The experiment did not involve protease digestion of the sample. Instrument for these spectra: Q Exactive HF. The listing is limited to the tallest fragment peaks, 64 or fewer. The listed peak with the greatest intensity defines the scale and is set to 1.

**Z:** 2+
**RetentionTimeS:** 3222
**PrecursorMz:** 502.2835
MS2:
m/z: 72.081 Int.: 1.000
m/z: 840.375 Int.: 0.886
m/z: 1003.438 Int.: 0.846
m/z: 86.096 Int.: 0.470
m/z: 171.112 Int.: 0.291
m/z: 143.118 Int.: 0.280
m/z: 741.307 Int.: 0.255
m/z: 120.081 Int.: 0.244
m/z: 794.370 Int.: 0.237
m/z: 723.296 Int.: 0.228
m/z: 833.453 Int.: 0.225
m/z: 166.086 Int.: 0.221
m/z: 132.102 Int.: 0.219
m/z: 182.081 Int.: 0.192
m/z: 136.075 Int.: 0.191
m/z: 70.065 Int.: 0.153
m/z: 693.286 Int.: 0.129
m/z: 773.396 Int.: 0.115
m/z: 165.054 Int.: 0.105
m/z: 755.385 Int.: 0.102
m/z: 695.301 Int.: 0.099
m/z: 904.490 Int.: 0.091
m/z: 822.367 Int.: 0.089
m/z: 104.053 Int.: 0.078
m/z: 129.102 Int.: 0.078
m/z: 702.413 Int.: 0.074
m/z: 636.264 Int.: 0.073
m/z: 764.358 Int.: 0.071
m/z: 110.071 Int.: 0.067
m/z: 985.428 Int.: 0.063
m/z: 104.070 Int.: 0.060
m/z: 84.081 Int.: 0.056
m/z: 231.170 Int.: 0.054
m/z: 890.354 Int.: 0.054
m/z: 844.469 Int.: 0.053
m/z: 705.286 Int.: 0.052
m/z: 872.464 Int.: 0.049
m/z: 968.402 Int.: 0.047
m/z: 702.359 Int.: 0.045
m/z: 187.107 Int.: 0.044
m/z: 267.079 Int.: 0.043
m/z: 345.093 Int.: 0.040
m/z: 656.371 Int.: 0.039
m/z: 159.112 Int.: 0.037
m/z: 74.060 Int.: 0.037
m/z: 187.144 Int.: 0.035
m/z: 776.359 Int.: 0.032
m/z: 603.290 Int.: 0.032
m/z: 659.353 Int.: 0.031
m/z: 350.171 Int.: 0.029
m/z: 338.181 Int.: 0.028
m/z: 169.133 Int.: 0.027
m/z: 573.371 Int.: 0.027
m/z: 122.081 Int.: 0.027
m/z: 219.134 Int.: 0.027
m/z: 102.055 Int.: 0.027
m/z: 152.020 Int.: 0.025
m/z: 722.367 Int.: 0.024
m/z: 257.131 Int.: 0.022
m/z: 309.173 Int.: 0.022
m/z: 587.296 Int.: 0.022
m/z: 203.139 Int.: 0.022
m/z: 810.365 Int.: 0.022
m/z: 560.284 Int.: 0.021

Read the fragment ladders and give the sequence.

The neutral mass of the precursor (m/z 502.2835, 2+) is 1002.552 Da.

y ions: C-terminus first, starting mass water plus a proton (19.018):
y1 132.102: +113.084 = L/I
y2 231.170: +99.068 = V
y? 573.371: +342.201 = a gap, not read here
y? 702.413: +129.042 = E
y? 833.453: +131.040 = M
y? 904.490: +71.037 = A
Final y -> MH+: 99.07 = V

Reading the b ions from the N-terminus, with a proton (1.007) as the start:
b2 171.112: +170.105 = a mass that would fit A + V, or G + L/I
b? 587.296: +416.184 = a gap, not read here
b? 773.396: +186.100 = a mass that would fit S + V
b? 872.464: +99.068 = V
Delta (MH+ - H2O - last b): 113.09 = L/I

Given the precursor mass, the b ion at 587.296 and the y ion at 573.371 break bonds that are 156.10 apart: R

These singly charged ions give only part of the sequence: VAMER(186.100 Da)VL. Any L could be I.

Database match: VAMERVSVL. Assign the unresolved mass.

186.100: VS, 186.100 by calculation
Peptide mass: 1002.553 Da (calculated).

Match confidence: confident, 99%
Explained peaks: {"72.081": "imm. V", "86.096": "imm. L/I", "102.055": "imm. E", "104.053": "imm. M", "132.102": "y1+", "143.118": "a2+", "171.112": "b2+", "231.170": "y2+", "573.371": "y5+", "587.296": "b5+", "702.413": "y6+", "755.385": "b7-H2O+", "773.396": "b7+", "833.453": "y7+", "844.469": "a8+", "872.464": "b8+", "904.490": "y8+"}